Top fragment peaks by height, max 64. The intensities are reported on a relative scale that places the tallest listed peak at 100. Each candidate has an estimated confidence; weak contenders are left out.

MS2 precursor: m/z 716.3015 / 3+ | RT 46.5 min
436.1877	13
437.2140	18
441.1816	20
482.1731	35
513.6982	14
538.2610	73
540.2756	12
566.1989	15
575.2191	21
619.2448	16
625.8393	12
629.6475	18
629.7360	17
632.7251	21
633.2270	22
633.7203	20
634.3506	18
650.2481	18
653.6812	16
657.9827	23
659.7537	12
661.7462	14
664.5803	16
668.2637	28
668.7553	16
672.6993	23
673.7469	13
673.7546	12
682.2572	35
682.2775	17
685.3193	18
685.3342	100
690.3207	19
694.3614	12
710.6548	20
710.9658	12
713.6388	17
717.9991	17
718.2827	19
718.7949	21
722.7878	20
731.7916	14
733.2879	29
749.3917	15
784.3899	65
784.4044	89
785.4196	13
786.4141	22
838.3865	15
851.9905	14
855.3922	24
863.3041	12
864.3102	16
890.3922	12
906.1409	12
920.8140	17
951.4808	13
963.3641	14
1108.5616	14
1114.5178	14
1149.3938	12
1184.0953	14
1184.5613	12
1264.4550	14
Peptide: FHDGEEM(ox)TADDVVFTFDR
ID confidence: 90%
Modified residues: oxidation on M7
Elemental formula: C93H131N23O34S
Calculated mass: 2145.8949 Da
Backbone bonds with an ion: 7 of 17
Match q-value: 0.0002
From protein: Solute-binding protein family 5 domain-containing protein (NEF87_002286, A0ABY6HR69)
Organism: Candidatus Lokiarchaeum
Order not shown by the fragments: F1-T8, A9-D10, F16-R18
Ions assigned: {"437.2140": "y3", "482.1731": "b8 2+", "538.2610": "y4", "566.1989": "b10-H2O 2+", "575.2191": "b10 2+", "632.7251": "b11 2+", "633.2270": "b11 2+ isotope", "682.2572": "b12 2+", "685.3342": "y5", "722.7878": "b13-H2O 2+", "731.7916": "b13 2+", "784.4044": "y6", "963.3641": "b8", "1149.3938": "b10", "1184.5613": "y10", "1264.4550": "b11"}

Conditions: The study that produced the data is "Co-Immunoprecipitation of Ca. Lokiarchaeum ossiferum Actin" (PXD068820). Taxon: Candidatus Lokiarchaeum ossiferum. Sample details: material: formaldehyde-crosslinked cell lysate; treatment: anti-Lokiactin antibody pull-down; extract: immunoprecipitation, on-bead digest. The protease here was trypsin. The mass spectrometer was timsTOF HT.